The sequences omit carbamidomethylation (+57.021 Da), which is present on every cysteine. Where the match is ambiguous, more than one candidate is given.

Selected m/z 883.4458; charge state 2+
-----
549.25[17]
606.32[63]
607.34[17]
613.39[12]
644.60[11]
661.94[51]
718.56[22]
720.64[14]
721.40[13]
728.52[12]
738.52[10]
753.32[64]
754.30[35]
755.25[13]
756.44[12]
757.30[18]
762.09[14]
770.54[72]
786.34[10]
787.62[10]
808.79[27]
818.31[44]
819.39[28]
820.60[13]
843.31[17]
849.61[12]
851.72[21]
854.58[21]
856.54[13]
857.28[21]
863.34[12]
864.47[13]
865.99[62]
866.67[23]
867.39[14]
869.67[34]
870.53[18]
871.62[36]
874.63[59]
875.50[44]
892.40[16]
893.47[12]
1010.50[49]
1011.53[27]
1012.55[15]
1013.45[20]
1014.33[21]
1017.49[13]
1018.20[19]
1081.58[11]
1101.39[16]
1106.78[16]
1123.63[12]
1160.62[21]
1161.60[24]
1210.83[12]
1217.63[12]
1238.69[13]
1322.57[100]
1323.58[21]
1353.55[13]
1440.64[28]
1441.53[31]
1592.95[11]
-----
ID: LLVSDDLQEFGNM[+15.9949]LR
Est. probability: 99%
Theoretical neutral mass: 1764.8716 Da
Share of listed intensity explained: 37%
Bonds covered: 9 of 14
Protein's organism: Ceratopteris richardii
Neutral mass: 1764.877 Da
Stretches of unproven order: Q8-E9, N12-R15
Annotation: 549.25: y4, 606.32: y5, 607.34: y5 isotope, 753.32: y6, 754.30: y6 isotope, 770.54: y13^2+, 856.54: a8, 867.39: b8-17, 874.63: prec-18^2+, 1010.50: y8, 1011.53: y8 isotope, 1013.45: b9, 1123.63: y9, 1160.62: b10, 1217.63: b11, 1238.69: y10, 1353.55: y11, 1440.64: y12, 1441.53: y12 isotope

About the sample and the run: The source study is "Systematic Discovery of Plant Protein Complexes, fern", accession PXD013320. Species sampled: Ceratopteris richardii. Conditions of this sample: run type: fraction series; material: frond extract; extract: native extract, size exclusion chromatography. The protein sample was treated with trypsin for digestion. Analysis was carried out on Orbitrap Fusion. Fragment masses are of low resolution, good to about 0.5 m/z.